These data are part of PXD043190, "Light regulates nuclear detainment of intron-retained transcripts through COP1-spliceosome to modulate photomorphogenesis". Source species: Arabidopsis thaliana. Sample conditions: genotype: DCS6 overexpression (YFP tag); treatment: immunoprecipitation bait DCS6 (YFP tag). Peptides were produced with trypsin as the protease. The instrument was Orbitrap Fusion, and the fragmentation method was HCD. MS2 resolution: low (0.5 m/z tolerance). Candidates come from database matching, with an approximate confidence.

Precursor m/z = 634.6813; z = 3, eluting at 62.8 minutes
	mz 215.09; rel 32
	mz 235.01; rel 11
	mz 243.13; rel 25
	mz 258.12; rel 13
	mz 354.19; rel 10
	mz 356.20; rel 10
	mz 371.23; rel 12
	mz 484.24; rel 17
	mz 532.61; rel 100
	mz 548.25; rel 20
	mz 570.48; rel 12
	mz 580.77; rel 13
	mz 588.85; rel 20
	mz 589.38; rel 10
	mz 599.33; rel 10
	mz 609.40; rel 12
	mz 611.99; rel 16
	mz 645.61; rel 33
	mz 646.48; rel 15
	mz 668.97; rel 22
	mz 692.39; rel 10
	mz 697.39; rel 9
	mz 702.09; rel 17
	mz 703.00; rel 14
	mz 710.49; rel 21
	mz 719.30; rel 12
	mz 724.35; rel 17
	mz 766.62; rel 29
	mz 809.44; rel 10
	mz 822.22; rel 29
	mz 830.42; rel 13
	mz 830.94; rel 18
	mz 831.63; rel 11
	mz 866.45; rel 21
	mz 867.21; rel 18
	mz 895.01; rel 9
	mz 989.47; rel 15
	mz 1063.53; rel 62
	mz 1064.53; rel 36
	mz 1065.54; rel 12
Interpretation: LEQEILLPNKDLFSSR
Est. probability: 0.99
Molecular formula: C85H140N22O27
Calculated mass: 1901.0258 Da
Precursor mass error: -2.0 ppm
Assigned peaks:
	mz 215.09; rel 32; ann a2
	mz 235.01; rel 11; ann none
	mz 243.13; rel 25; ann b2
	mz 258.12; rel 13; ann none
	mz 354.19; rel 10; ann b3-NH3
	mz 356.20; rel 10; ann none
	mz 371.23; rel 12; ann b3
	mz 484.24; rel 17; ann y8++
	mz 532.61; rel 100; ann y9++
	mz 548.25; rel 20; ann none
	mz 570.48; rel 12; ann none
	mz 580.77; rel 13; ann none
	mz 588.85; rel 20; ann y10++
	mz 589.38; rel 10; ann none
	mz 599.33; rel 10; ann none
	mz 609.40; rel 12; ann y5
	mz 611.99; rel 16; ann none
	mz 645.61; rel 33; ann y11++
	mz 646.48; rel 15; ann none
	mz 668.97; rel 22; ann none
	mz 692.39; rel 10; ann none
	mz 697.39; rel 9; ann none
	mz 702.09; rel 17; ann y12++
	mz 703.00; rel 14; ann none
	mz 710.49; rel 21; ann none
	mz 719.30; rel 12; ann none
	mz 724.35; rel 17; ann y6
	mz 766.62; rel 29; ann y13++
	mz 809.44; rel 10; ann none
	mz 822.22; rel 29; ann none
	mz 830.42; rel 13; ann none
	mz 830.94; rel 18; ann y14++
	mz 831.63; rel 11; ann none
	mz 866.45; rel 21; ann none
	mz 867.21; rel 18; ann none
	mz 895.01; rel 9; ann y15++
	mz 989.47; rel 15; ann none
	mz 1063.53; rel 62; ann y9
	mz 1064.53; rel 36; ann y9 13C
	mz 1065.54; rel 12; ann none